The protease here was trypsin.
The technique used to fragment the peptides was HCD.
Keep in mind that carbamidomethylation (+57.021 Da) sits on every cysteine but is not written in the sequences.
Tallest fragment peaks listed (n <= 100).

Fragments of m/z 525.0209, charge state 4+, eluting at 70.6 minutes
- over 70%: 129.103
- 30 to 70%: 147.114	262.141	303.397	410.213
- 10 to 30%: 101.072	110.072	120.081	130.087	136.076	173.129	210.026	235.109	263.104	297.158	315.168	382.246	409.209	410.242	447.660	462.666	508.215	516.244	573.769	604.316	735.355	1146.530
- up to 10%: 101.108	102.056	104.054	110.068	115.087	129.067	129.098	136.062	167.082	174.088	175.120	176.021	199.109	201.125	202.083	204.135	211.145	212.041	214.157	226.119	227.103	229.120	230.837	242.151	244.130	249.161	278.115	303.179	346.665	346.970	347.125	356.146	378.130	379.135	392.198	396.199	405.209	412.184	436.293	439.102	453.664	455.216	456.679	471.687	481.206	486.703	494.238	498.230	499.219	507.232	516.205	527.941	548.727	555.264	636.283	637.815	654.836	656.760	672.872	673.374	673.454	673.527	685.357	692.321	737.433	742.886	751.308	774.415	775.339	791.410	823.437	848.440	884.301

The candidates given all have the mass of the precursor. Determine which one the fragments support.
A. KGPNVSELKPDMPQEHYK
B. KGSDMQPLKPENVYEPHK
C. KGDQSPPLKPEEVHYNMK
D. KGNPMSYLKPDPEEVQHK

KGDQSPPLKPEEVHYNMK, choice C. Ion matches (b and y): 1 for A, 1 for B, 14 for C and 1 for D.

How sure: 95%
Fragment matches: 147.114 = y1 | 392.198 = y3 | 555.264 = y4 | 692.321 = y5 | 346.665 = y5++ | 396.199 = y6++ | 1146.530 = y9 | 573.769 = y9++ | 637.815 = y10++ | 742.886 = y12++ | 791.410 = y13++ | 527.941 = y13+++ | 516.244 = b5 | 823.437 = b8 | 129.103 = y1-H2O | 130.087 = y1-NH3 | 685.357 = y11-H2O++ | 412.184 = b4-NH3 | 498.230 = b5-H2O | 499.219 = b5-NH3 | 101.108 = a1 | 356.146 = int. PEE | 436.293 = int. PPLK | 455.216 = int. PEEV | 101.072 = Imm-Q | 102.056 = Imm-E | 104.054 = Imm-M | 110.072 = Imm-H | 136.076 = Imm-Y